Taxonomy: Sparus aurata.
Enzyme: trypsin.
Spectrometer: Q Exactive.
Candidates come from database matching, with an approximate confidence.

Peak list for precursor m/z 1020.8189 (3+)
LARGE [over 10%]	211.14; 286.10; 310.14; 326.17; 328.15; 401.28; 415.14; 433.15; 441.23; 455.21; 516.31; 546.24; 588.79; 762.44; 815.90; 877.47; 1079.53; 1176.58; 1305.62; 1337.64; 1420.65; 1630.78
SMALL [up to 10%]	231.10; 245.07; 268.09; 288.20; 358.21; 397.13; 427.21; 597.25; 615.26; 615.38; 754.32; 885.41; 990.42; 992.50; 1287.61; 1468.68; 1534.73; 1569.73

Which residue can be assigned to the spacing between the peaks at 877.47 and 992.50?
The gap comes to 115.03. The residue that fits is aspartate (D), residue mass 115.03.

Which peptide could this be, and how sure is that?
DSTEISLDEPTEIPLDEPSDDFVDIIR, 0.99

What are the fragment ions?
{"211.14": "internal IP", "231.10": "internal TE", "245.07": "internal DE", "286.10": "b3-H2O", "288.20": "y2", "310.14": "internal EPT-H2O", "326.17": "internal PLD", "328.15": "internal EPT", "401.28": "y3", "415.14": "b4-H2O", "433.15": "b4", "441.23": "internal PTEI", "455.21": "internal LDEP", "516.31": "y4", "546.24": "b5", "588.79": "y10++", "615.26": "b6-H2O", "615.38": "y5", "762.44": "y6", "815.90": "y14++", "877.47": "y7", "990.42": "b9", "992.50": "y8", "1079.53": "y9", "1176.58": "y10", "1287.61": "y11-H2O", "1305.62": "y11", "1420.65": "y12", "1630.78": "y14"}